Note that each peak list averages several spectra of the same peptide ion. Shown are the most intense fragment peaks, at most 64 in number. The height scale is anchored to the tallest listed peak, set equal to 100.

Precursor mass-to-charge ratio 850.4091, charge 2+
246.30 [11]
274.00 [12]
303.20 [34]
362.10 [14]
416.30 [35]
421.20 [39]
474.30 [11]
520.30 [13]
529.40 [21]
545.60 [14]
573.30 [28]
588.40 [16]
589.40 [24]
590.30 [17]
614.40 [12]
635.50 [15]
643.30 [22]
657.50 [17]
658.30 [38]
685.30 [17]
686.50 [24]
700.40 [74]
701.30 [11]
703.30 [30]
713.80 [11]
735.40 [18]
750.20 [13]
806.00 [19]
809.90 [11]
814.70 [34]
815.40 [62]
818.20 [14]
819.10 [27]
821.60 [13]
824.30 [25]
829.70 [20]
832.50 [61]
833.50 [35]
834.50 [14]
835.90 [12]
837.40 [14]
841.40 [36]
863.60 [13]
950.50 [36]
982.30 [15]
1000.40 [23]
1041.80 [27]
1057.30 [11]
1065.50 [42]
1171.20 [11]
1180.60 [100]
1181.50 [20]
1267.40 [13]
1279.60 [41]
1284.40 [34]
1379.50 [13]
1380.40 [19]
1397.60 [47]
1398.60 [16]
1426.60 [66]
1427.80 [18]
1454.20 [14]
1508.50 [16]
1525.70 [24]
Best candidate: C[Carbamidomethyl]IFVDDSYGNILGAR - confident
Modifications: carbamidomethylation on C1 | Elemental formula: C74H114N20O24S | Calculated mass: 1698.8036 Da | Share of listed intensity explained: 51% | Bond coverage: 12 of 14 | Protein's organism: Schizosaccharomyces pombe
Peak annotations: 303.20 y3+ | 416.30 y4+ | 529.40 y5+ | 643.30 y6+ | 700.40 y7+ | 863.60 y8+ | 950.50 y9+ | 1065.50 y10+ | 1180.60 y11+ | 1279.60 y12+ | 1426.60 y13+ | 713.80 y13++ | 274.00 b2+ | 421.20 b3+ | 520.30 b4+ | 750.20 b6+ | 837.40 b7+ | 1000.40 b8+ | 1057.30 b9+ | 1284.40 b11+ | 1397.60 b12+ | 1525.70 b14+ | 982.30 b8-H2O+ | 841.40 p-H2O++ | 701.30 y7+ isotope | 1181.50 y11+ isotope | 1398.60 b12+ isotope

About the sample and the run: This sample is of Schizosaccharomyces pombe origin. Fragmentation technique: CID. The fragment scans are low resolution (about ±0.5 m/z).